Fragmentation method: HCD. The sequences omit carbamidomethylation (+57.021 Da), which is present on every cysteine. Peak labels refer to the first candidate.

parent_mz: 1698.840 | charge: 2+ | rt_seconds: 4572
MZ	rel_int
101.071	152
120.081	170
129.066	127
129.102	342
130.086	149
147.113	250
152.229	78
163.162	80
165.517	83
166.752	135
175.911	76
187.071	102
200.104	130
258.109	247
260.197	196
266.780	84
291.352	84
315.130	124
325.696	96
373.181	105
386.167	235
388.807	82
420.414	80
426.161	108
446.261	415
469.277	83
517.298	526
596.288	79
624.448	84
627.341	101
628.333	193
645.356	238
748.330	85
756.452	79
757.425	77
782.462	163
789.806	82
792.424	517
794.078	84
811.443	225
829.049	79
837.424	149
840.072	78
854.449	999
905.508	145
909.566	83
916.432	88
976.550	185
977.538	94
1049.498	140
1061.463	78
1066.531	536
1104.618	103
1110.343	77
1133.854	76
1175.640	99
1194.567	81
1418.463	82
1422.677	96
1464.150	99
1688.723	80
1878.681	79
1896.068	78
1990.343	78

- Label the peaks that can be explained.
  147.11: y1 +K
260.20: y2 +L
446.26: y4 +GE
517.30: y5 +A
645.36: y6 +Q
792.42: y7 +F
905.51: y8 +L
976.55: y9 +A
1175.64: y11 +AQ
469.28: b4
854.45: b7 +NRD
1066.53: b9 +PD
130.09: y1-NH3
627.34: y6-H2O
628.33: y6-NH3
837.42: b7-NH3
1049.50: b9-NH3
129.10: a1
129.07: internal AG
187.07: internal DA
200.10: internal QA
258.11: internal EQ
315.13: internal QDA
386.17: internal DAQA
101.07: immonium Q
120.08: immonium F

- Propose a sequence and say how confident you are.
  (carb)-LLQANRDPDAGIDEAQVEQDAQALFQAGELK [confident, 99%]

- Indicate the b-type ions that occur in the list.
  b4, b7 and b9.

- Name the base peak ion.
  The annotation at m/z 854.449 is b7, which stands for the first 7 residues (LLQANRD), charge 1+.